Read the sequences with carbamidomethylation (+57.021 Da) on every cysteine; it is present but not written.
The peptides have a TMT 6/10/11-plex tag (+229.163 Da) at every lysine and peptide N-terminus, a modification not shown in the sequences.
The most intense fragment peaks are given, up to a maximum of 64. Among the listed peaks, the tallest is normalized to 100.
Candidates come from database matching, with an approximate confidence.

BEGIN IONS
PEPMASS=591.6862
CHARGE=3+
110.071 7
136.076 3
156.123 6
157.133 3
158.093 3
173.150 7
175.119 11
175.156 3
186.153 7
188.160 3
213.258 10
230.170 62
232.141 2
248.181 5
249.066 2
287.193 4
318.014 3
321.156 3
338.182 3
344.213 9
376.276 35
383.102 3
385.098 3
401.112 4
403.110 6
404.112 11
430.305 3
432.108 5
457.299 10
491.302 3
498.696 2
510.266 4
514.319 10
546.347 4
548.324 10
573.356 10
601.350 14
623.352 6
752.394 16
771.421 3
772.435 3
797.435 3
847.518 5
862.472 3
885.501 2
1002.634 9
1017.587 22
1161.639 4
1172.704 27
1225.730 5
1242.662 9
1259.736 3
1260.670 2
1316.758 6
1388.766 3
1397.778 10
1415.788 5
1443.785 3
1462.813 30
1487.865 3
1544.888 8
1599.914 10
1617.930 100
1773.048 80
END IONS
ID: GGLGSP[+15.9949]GPKGDK (confidence 75%)
Observed mass: 1772.037 Da
Matched peaks: intact tag at 230.170, b_1 at 287.193, b_2 at 344.213, y_1 at 376.276, b_3 at 457.299, y_2 at 491.302, b_4 at 514.319, y_3 at 548.324, a_5 at 573.356, b_5 at 601.350, b_7 at 771.421, internal P[+15.9949]GPKGD at 797.435, y_5 at 1002.634, y_7 at 1172.704, b_9 at 1225.730, y_8 at 1259.736, y_9 at 1316.758, b_11 at 1397.778, prec at 1773.048

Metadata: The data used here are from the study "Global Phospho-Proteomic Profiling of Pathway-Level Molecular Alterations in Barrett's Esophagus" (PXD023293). Sample: Homo sapiens. Recorded for this sample: material: esophageal biopsy; multiplexed: Barrett's esophagus, paired adjacent normal and non-Barrett's control biopsies. Protease for the digest: trypsin. Spectrometer: Q Exactive HF-X. Processing: isotope clusters collapsed and converted to charge 1; other peaks left as measured.